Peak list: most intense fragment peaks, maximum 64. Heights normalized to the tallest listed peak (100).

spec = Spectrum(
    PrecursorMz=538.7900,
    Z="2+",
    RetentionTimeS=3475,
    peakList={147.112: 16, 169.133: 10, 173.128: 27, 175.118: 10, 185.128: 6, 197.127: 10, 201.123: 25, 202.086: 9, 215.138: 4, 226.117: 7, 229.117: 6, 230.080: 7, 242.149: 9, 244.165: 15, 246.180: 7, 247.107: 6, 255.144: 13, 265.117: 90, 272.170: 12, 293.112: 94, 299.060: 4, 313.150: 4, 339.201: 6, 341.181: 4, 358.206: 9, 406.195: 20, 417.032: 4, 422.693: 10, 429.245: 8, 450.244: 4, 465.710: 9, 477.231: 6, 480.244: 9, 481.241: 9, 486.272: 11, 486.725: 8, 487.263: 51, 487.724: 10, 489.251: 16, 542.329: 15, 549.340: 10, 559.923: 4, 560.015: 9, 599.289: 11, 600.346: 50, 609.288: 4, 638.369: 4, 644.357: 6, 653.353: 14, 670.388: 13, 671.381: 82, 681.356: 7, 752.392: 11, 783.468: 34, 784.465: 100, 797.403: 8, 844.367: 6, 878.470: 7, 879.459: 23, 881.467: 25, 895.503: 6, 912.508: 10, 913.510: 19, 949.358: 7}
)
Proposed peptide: YELQLANPK with an M+1 precursor
Certainty: 85%
Alternatives: none of these (15%)
PTMs: none | Chemical formula: C49H78N12O15 | Calculated mass: 1074.5710 Da | Intensity explained: 43% | Species: Homo sapiens | Neutral mass: 1075.565 Da (M+1 peak)
Fragment assignments:
y7 isotope: 784.465
b2: 293.112
a2: 265.117
y7: 783.468
b3: 406.195
y8 isotope: 913.510
y1: 147.112
y2: 244.165
y5: 542.329
y6-17: 653.353
y6: 670.388
y8: 912.508
y3: 358.206
y4: 429.245
y3-17: 341.181

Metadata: Species sampled: Homo sapiens. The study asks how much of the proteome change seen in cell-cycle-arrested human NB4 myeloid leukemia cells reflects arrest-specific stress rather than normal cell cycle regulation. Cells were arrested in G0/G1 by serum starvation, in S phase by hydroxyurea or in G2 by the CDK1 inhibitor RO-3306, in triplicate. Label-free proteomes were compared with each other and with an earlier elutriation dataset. Urea lysis, TCEP/iodoacetamide, Lys-C then trypsin digestion, C18 desalting, hSAX fractionation pooled into 4 fractions; nanoLC C18 50 cm, 220 min gradient, Q Exactive Top10 HCD, label-free quantification. Sample conditions: strain: NB4; material: cells; medium: RPMI-1640; method: label-free nanoLC-MS/MS, Q Exactive, Top10 HCD. Enzyme used for proteolysis: trypsin. Which fragmentation method? HCD.